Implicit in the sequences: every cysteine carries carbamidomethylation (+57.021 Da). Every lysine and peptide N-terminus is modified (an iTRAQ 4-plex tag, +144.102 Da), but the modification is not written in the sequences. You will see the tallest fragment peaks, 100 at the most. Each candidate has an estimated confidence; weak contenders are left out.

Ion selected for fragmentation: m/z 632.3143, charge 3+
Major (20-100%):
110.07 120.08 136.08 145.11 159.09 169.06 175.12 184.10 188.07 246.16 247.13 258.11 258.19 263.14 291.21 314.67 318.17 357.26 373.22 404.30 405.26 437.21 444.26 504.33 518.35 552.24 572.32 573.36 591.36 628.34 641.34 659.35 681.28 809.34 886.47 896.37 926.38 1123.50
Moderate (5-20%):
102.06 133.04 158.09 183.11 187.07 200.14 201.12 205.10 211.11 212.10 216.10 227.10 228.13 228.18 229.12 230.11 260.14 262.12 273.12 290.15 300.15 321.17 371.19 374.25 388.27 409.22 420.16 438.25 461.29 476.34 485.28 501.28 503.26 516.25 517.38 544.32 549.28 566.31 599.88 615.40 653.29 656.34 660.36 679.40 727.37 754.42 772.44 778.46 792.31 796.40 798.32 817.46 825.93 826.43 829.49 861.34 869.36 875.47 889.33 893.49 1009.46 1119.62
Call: LDAQSLNLSQEDFDR (99%)
Formula: C77[13C]3H127N22[15N]O30
Matched intensity: 38%
Source protein: Rab5 GDP/GTP exchange factor (Rabgef1, Q9JM13)
Stretches of unproven order: none
Peak labels:
mz,ion
175.12,y1
290.15,y2
437.21,y3
552.24,y4
681.28,y5
809.34,y6
896.37,y7
1009.46,y8
1123.50,y9
258.19,b1
373.22,b2
444.26,b3
572.32,b4
659.35,b5
886.47,b7
158.09,y1-NH3
273.12,y2-NH3
792.31,y6-NH3
641.34,b5-H2O
754.42,b6-H2O
544.32,a4
102.06,E immonium
120.08,F immonium
145.11,tag ion

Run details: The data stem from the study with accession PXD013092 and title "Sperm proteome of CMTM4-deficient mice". This sample is of Mus musculus origin. The sample: material: sperm; itraq mix: Cmtm4 knockout and wild type. Proteins were subjected to digestion with trypsin. Note that the instrument was Q Exactive.